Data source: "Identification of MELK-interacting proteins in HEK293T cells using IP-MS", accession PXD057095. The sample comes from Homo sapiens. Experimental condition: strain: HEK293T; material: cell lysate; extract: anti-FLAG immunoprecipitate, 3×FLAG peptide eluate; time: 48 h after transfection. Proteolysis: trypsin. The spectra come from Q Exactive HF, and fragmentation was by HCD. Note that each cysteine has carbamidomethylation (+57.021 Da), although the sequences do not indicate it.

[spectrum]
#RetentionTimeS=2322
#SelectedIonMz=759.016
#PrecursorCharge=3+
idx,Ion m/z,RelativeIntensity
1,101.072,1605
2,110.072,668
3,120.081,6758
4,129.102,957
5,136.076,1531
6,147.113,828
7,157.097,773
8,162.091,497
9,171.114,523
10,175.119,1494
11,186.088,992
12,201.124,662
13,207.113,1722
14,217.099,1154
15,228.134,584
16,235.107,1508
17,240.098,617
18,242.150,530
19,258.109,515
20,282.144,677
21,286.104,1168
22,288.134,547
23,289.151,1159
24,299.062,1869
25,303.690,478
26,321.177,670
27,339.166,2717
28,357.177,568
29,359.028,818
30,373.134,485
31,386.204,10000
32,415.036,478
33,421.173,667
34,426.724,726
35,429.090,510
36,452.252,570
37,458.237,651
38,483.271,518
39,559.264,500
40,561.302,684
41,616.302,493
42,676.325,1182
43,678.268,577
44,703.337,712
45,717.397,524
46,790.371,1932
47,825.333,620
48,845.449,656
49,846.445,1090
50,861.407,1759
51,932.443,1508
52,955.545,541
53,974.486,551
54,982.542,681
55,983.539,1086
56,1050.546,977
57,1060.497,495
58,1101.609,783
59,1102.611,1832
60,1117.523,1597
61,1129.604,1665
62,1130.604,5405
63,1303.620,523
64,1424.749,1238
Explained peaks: 101.072 [Imm-Q] | 110.072 [Imm-H] | 120.081 [Imm-F] | 129.102 [y_1-H2O+] | 147.113 [y_1+] | 207.113 [a_2+] | 217.099 [b_2-H2O+] | 235.107 [b_2+] | 288.134 [b_3-H2O+] | 321.177 [y_3+] | 373.134 [int(DEQ)] | 421.173 [b_4+] | 458.237 [y_4+] | 559.264 [y_12++] | 616.302 [y_6+] | 678.268 [b_6+] | 703.337 [y_7+] | 790.371 [y_8+] | 825.333 [b_7+] | 861.407 [y_9+] | 932.443 [y_10+] | 1060.497 [y_11+] | 1117.523 [y_12+] | 1303.620 [y_14+]
Best candidate: FSADEQFFSVGQAASSSAHSSK (confidence 0.99)
Modifications: none | Calculated mass: 2274.0189 Da | Intensity explained: 37% | Bond coverage: 15 of 21 | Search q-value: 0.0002 | From protein: Phosphorylase b kinase regulatory subunit alpha, liver isoform (PHKA2, P46019) | Protein positions: 1014-1035 | Species: Homo sapiens | Observed mass: 2274.026 Da | Residues whose order the peaks leave open: F1-S2, A3-D4, E5-Q6, S9-V10, S17-A18